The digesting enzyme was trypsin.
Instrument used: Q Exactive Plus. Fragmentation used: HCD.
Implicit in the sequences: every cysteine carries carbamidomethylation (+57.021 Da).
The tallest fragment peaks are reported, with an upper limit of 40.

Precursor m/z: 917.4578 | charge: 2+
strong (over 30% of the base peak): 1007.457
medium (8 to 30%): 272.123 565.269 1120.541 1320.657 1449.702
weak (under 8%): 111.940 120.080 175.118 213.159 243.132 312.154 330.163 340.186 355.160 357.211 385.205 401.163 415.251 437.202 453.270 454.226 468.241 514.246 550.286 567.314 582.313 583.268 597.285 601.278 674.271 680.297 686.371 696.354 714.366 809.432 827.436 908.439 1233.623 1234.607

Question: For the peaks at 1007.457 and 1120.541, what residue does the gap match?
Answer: Gap: 113.084 | Match: leucine or isoleucine (L/I) | Residue mass: 113.084

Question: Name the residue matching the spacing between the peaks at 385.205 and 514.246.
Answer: Measured gap 129.041 versus residue mass 129.043: a match to glutamate (E).

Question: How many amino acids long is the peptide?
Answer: Its length is 16 residues.

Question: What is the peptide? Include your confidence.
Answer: GDVIESLLPMVDNFER 99%

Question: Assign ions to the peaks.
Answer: 120.080 [Imm-F] | 175.118 [y1] | 213.159 [internal VI] | 243.132 [internal IE] | 272.123 [b3] | 312.154 [internal IES-H2O] | 330.163 [internal IES] | 357.211 [a4] | 385.205 [b4] | 514.246 [b5] | 565.269 [y4] | 583.268 [b6-H2O] | 601.278 [b6] | 680.297 [y5] | 686.371 [a7] | 696.354 [b7-H2O] | 714.366 [b7] | 809.432 [b8-H2O] | 908.439 [prec-H2O^2] | 1007.457 [y8] | 1120.541 [y9] | 1233.623 [y10] | 1320.657 [y11] | 1449.702 [y12]

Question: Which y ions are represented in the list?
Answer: y1, y4, y5, y8, y9, y10, y11 and y12.